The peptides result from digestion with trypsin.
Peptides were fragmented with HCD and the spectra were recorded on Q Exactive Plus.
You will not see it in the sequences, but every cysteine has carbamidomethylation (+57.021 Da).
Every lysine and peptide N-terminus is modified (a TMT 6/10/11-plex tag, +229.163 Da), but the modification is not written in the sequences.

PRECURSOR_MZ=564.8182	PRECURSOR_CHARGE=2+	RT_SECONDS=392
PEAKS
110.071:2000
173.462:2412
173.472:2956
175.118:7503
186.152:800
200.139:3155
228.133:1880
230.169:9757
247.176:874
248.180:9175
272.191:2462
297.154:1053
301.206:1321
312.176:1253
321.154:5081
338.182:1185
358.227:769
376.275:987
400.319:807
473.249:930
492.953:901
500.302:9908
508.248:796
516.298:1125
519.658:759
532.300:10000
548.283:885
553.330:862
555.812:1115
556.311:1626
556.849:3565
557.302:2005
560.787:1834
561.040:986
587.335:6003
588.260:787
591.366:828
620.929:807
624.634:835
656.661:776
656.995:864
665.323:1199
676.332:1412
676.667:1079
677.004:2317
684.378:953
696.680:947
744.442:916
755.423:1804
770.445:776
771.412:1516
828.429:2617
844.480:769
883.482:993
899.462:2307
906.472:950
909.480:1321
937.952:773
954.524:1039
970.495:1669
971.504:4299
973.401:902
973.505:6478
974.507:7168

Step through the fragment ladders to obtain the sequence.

With m/z 564.8182 and charge 2+, the precursor has a neutral mass of 1127.622 Da.

We read the y series from the C-terminus, starting from water plus a proton (19.018):
y1 175.118: +156.100 = R
y 771.412: +596.294 = a gap, not read here
y 828.429: +57.017 = G
Between the last y ion and the whole peptide (MH+): 300.20 = A with the terminal +229.16

b series, read from the N-terminus, beginning at a proton (1.007):
b1 301.206: +300.199 = A with the terminal +229.16
b2 358.227: +57.021 = G
b4 516.298: +158.071 = possibly A + S, or G + T (order not shown)
b5 587.335: +71.037 = A
b6 684.378: +97.043 = P
b7 755.423: +71.045 = A
b8 883.482: +128.059 = Q
b9 954.524: +71.042 = A
Remaining mass between the last b ion and MH+ - H2O: 156.09 = R

The steps fix AG[gap 158.071]APAQAR, where a mass stands for residues that they leave open.

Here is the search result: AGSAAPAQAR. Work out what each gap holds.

158.071: SA, 158.069 by calculation
Total: 1127.625 Da calculated, 1127.622 Da from the precursor.

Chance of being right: 99%
Annotation:
- y1, 175.12
- intact tag, 230.17
- b1, 301.21
- b2, 358.23
- b4, 516.30
- precursor-H2O++, 555.81
- precursor-NH3++, 556.31
- b5, 587.34
- b6, 684.38
- b7, 755.42
- y8, 771.41
- y9, 828.43
- b8, 883.48
- b9, 954.52